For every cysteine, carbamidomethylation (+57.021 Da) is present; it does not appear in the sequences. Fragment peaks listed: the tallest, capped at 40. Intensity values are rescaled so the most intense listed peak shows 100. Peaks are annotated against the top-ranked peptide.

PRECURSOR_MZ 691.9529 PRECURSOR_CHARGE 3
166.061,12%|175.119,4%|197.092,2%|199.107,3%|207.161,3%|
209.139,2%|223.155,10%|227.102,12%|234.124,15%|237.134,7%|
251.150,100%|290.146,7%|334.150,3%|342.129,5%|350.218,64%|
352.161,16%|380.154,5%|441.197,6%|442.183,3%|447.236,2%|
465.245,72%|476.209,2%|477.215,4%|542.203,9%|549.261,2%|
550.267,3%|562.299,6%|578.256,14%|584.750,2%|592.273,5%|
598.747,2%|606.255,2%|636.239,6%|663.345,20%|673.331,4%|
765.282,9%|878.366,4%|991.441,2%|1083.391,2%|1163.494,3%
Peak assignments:
175.119	y1 +R
290.146	y2 +D
476.209	y4 +AD
636.239	y5 +C
765.282	y6 +E
878.366	y7 +L
991.441	y8 +L
1163.494	y10 +GD
197.092	b2 +VN[Ammonia-loss]
1083.391	b9
542.203	b9^2+
598.747	b10^2+ +L
Peptide: VN[Ammonia-loss]KECCHGDLLECADDR
Posterior probability: 40%
Measured neutral mass: 2072.837 Da

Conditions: The sample originates from Mus musculus. Washed mouse platelets stimulated with thrombin (0.5 U/ml, 5 min); releasate and pellet lysed in SDC, reduced, alkylated, trypsin-digested, StageTip cleanup; nanoLC C18 50 cm, 70 min gradient, Orbitrap DDA top-20 HCD. Conditions of this sample: genotype: wild type; material: platelet releasate; treatment: thrombin 0.5 U/ml; time: 5 min; sex: male. Proteolysis was carried out with trypsin. Acquisition: HCD on Q Exactive HF.